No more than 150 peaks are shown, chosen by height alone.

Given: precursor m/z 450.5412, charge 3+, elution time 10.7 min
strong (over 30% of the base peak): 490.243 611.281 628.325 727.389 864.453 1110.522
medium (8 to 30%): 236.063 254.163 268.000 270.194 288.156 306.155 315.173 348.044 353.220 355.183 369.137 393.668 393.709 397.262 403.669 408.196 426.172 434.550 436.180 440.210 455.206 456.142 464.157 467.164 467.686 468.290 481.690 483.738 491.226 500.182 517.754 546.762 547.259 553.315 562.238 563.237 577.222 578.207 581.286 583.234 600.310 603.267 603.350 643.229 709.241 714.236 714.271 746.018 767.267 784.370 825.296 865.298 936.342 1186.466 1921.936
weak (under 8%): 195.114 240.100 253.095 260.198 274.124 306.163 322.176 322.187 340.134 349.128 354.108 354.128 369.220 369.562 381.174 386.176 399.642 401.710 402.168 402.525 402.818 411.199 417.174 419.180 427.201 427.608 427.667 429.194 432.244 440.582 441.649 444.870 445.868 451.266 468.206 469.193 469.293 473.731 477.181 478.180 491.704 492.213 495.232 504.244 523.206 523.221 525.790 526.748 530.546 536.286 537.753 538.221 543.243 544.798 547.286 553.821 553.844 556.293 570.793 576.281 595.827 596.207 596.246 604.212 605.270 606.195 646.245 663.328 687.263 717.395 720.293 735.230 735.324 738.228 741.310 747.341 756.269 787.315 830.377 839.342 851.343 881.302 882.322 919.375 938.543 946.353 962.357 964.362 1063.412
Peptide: (-17.03)-QQMDHVC(+57.02)AHLK, confident
Chemical formula: C56H88N18O17S2
Calculated mass: 1348.6016 Da
Error: +0.1 ppm
Fragment assignments:
240.10,b2
260.20,y2
306.16,y5-NH3++
322.19,int AHL
354.11,b3-NH3
369.14,int C(+57.02)AH
397.26,y3
444.87,precursor-NH3+++
468.21,int HVC(+57.02)A
468.29,y4
469.29,y4 13C
477.18,b8++
490.24,y8++
546.76,y9-H2O++
547.26,y9-NH3++
606.20,b5-NH3
611.28,y10-NH3++
628.33,y5
727.39,y6
864.45,y7
865.30,b7-NH3
882.32,b7
936.34,b8-NH3
1110.52,y9
1186.47,b10-NH3

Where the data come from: The sample comes from Adineta vaga. Sample conditions: material: whole animal soluble protein extract. The digesting enzyme was trypsin. Spectra from timsTOF Pro.